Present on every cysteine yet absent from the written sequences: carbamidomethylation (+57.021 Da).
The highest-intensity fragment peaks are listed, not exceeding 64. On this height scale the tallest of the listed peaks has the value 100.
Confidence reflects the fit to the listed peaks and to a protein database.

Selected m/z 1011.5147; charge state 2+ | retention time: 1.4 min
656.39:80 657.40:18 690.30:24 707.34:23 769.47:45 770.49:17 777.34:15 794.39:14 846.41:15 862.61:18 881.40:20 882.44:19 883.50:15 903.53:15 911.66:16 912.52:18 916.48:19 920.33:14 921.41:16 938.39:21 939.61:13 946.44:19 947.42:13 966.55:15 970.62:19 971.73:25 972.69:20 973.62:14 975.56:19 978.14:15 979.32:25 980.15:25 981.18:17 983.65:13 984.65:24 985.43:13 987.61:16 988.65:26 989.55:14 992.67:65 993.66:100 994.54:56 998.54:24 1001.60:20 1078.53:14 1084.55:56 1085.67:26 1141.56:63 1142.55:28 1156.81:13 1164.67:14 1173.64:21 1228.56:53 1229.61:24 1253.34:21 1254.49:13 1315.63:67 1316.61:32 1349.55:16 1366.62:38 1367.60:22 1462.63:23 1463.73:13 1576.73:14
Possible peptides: {"AQVFNFSSGPAM[+15.9949]LPAEVLK": "confident"}
Calculated monoisotopic mass: 2021.0292 Da | Precursor error: -7.1 ppm | Matched intensity: 52% | Bonds covered: 11 of 18 | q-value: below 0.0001 | Stretches of unproven order: A1-V3, P14-K19
Ion assignments:
* 656.39 = y6
* 1315.63 = y13
* 1141.56 = y11
* 1084.55 = y10
* 1228.56 = y12
* 769.47 = y7
* 1366.62 = b13
* 1316.61 = y13 13C
* 1142.55 = y11 13C
* 1085.67 = y10 13C
* 690.30 = b6-NH3
* 1229.61 = y12 13C
* 1462.63 = y14
* 707.34 = b6
* 1367.60 = b13 13C
* 938.39 = b9
* 881.40 = b8
* 916.48 = y8
* 862.61 = y16++
* 657.40 = y6 13C
* 770.49 = y7 13C
* 987.61 = y9
* 921.41 = b9-NH3
* 1349.55 = b13-NH3
* 777.34 = b7-NH3
* 920.33 = b9-H2O
* 1576.73 = y15
* 794.39 = b7
* 1078.53 = a11

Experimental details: The proteins had been digested by trypsin. Acquisition was done on LTQ Orbitrap Velos. The fragment scans are low resolution (about ±0.5 m/z).